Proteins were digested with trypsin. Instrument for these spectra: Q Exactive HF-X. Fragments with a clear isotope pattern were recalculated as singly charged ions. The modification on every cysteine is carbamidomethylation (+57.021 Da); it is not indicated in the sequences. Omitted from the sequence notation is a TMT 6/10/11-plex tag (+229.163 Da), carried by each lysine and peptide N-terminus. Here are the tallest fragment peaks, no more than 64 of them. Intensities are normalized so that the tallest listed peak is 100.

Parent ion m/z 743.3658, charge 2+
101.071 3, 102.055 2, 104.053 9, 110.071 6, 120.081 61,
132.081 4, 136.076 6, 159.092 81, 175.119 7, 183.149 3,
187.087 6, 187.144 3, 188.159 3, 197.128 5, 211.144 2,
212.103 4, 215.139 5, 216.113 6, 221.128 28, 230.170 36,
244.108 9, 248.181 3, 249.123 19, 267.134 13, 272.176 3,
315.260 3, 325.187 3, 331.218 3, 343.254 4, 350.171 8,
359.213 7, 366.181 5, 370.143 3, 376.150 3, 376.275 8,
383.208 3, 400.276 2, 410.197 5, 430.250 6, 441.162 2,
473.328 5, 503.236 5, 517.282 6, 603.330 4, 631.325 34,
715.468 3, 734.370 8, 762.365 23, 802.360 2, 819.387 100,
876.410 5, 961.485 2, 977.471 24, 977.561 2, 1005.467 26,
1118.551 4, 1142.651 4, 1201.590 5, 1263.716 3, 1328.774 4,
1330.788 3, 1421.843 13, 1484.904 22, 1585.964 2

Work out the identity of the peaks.
267.13  y2
359.21  b1
430.25  b2
517.28  b3
631.33  b4
762.37  b5
819.39  b6
1005.47  b7
1118.55  b8
102.06  y1-18
249.12  y2-18
350.17  y3-18
802.36  b6-17
1201.59  b9-18
331.22  a1
603.33  a4
734.37  a5
977.47  a7
187.14  int(LT-28)
197.13  int(LT-18)
215.14  int(LT)
216.11  int(GW-28)
244.11  int(GW)
104.05  Imm-M
120.08  Imm-F
159.09  Imm-W
230.17  cleaved tag

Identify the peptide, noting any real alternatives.
EASNMGWLTFT
How sure: 0.99
Competing matches: n/a

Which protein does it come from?
Protein flightless-1 homolog (FLII, Q13045), residues 991 to 1001.

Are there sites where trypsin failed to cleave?
No.

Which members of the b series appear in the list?
b1, b2, b3, b4, b5, b6, b7 and b8.

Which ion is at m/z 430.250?
Ion: b2. m/z: 430.250. Corresponds to the first 2 residues (EA), charge 1+.